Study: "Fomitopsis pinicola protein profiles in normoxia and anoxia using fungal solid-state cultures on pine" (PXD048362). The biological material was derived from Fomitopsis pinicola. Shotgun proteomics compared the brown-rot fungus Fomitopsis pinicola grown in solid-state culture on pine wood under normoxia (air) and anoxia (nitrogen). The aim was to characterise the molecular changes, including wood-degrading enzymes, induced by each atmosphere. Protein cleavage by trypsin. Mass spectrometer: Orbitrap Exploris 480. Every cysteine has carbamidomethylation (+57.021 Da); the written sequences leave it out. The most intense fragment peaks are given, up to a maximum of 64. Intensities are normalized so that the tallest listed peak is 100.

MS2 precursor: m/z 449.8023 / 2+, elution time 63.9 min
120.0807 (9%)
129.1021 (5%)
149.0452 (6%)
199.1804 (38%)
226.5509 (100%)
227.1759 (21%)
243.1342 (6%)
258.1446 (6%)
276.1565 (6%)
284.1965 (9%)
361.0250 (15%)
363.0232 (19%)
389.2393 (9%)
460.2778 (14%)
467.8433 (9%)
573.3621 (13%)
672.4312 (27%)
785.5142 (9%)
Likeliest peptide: LLVLALEK
P(correct): 99%
Alternative assignments: none
Modified residues: none | Chemical formula: C43H79N9O11 | Theoretical neutral mass: 897.5899 Da | Share of listed intensity explained: 51% | Bonds covered: 6 of 7 | Protein match: PROCN-domain-containing protein (DAEQUDRAFT_769279, A0A165LWR8) | Protein positions: 870-877
Peak identities: y2 at 276.1565, y3 at 389.2393, y4 at 460.2778, y5 at 573.3621, y6 at 672.4312, y7 at 785.5142, b2 at 227.1759, y1-18 at 129.1021, y2-18 at 258.1446, a2 at 199.1804, internal LE at 243.1342, internal VLA at 284.1965